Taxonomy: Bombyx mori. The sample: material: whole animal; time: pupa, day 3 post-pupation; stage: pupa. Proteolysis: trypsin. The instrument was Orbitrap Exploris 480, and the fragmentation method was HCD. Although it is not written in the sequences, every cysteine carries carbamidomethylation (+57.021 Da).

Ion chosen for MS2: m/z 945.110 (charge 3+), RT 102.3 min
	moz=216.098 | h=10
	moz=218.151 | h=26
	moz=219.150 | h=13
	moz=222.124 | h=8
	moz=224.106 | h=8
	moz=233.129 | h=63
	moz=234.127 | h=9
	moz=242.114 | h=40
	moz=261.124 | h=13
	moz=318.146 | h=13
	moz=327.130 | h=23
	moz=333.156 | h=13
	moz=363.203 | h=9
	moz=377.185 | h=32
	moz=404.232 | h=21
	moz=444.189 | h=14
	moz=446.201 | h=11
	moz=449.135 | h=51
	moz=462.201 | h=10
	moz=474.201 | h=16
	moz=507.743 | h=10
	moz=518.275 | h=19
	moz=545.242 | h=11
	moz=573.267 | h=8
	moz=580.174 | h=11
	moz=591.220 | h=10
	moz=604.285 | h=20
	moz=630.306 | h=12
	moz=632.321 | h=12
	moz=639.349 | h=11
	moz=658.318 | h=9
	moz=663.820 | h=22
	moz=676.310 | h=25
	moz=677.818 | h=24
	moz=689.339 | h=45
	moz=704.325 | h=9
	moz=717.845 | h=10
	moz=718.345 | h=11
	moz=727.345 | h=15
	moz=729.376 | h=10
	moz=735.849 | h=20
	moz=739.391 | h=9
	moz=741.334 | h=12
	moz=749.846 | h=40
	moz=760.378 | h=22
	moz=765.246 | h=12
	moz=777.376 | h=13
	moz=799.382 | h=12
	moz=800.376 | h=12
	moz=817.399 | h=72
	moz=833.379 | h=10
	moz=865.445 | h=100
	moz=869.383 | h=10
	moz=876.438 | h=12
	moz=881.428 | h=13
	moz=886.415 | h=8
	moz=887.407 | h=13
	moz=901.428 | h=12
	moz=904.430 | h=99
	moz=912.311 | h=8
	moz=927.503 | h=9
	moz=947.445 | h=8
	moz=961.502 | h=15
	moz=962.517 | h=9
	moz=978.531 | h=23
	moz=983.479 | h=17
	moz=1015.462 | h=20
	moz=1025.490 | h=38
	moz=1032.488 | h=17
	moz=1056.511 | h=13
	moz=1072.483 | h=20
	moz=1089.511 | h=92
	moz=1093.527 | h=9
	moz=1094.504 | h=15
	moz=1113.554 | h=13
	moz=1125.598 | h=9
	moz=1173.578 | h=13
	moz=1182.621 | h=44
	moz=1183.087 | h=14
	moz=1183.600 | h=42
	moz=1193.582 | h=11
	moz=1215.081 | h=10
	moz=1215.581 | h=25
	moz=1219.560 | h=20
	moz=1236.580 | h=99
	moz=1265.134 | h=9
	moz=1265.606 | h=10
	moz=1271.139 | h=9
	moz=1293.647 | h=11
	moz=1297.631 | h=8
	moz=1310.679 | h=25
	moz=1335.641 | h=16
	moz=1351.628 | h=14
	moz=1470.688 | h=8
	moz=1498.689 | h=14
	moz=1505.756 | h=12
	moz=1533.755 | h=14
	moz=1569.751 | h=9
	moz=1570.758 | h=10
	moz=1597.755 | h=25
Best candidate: SGPYGM[Oxidation]LFRPDNFVFGQSGAGNNWAK, 0.99
Modified residues: oxidation on M6 | Formula: C128H181N35O37S | Share of listed intensity explained: 61% | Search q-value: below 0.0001 | Protein's organism: Bombyx mori | Residues the ladder does not order: S1-P3, M6-L7, P10-N12, A25-K26
Peaks accounted for: int QS (216.098), y(2) (218.151), b(3)-H2O (224.106), int PY-CO (233.129), b(3) (242.114), int PY (261.124), int GPY (318.146), int PDN (327.130), int FGQ (333.156), y(3) (404.232), b(5)-H2O (444.189), b(5) (462.201), int PDNF (474.201), y(10)-H2O++ (507.743), y(4) (518.275), b(6)-CH4SO (545.242), int PDNFV (573.267), b(6)-H2O (591.220), y(5) (632.321), b(7)-CH4SO (658.318), b(12)++ (676.310), y(6) (689.339), b(13)-NH3++ (741.334), b(13)++ (749.846), y(7) (760.378), b(14)++ (799.382), y(8)-NH3 (800.376), y(8) (817.399), b(8) (869.383), y(9)-H2O (886.415), y(9)-NH3 (887.407), b(16)++ (901.428), y(9) (904.430), y(10)-NH3 (1015.462), b(9) (1025.490), y(10) (1032.488), y(19)++ (1056.511), y(11)-NH3 (1072.483), y(11) (1089.511), b(11)-CH4SO (1173.578), y(22)-CH4SO++ (1183.087), y(22)++ (1215.081), y(22)++ 13C (1215.581), b(11)-H2O (1219.560), y(12) (1236.580), y(13) (1335.641), b(12) (1351.628), a(13) (1470.688), b(13) (1498.689), b(14)-CH4SO (1533.755), a(14) (1569.751), a(14) 13C (1570.758), b(14) (1597.755)